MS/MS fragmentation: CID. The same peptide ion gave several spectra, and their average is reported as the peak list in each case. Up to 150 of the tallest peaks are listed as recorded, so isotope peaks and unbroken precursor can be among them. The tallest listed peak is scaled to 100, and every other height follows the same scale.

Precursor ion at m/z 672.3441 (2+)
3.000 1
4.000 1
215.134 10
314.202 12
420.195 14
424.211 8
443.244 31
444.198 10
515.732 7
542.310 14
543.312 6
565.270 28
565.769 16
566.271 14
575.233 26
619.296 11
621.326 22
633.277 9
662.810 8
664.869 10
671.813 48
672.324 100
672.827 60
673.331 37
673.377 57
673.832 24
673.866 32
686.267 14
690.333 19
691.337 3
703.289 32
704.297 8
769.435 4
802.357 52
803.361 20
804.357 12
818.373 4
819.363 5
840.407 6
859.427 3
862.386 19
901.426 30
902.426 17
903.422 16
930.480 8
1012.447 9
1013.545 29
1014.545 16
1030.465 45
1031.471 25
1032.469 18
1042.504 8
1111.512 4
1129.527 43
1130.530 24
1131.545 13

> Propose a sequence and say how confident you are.
TIVEVVQMC(cam)HK, probability 99%

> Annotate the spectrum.
444.198  y(3)
575.233  y(4)
703.289  y(5)
802.357  y(6)
901.426  y(7)
1030.465  y(8)
515.732  y(8)^2+
1129.527  y(9)
565.270  y(9)^2+
215.134  b(2)
314.202  b(3)
443.244  b(4)
542.310  b(5)
769.435  b(7)
686.267  y(5)-NH3
1012.447  y(8)-H2O
1111.512  y(9)-H2O
1042.504  b(9)-H2O
672.324  precursor^2+
543.312  b(5) M+1
565.769  y(9)^2+ M+1
566.271  y(9)^2+ M+2
672.827  precursor^2+ M+1
673.331  precursor^2+ M+2
673.832  precursor^2+ M+3
704.297  y(5) M+1
803.361  y(6) M+1
804.357  y(6) M+2
902.426  y(7) M+1
903.422  y(7) M+2
1031.471  y(8) M+1
1032.469  y(8) M+2
1130.530  y(9) M+1
1131.545  y(9) M+2

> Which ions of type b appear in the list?
b2, b3, b4, b5 and b7.

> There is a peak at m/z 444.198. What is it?
You are looking at y(3) at m/z 444.198, which corresponds to the last 3 residues (CHK), charge 1+.

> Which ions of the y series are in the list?
y3, y4, y5, y6, y7, y8 and y9.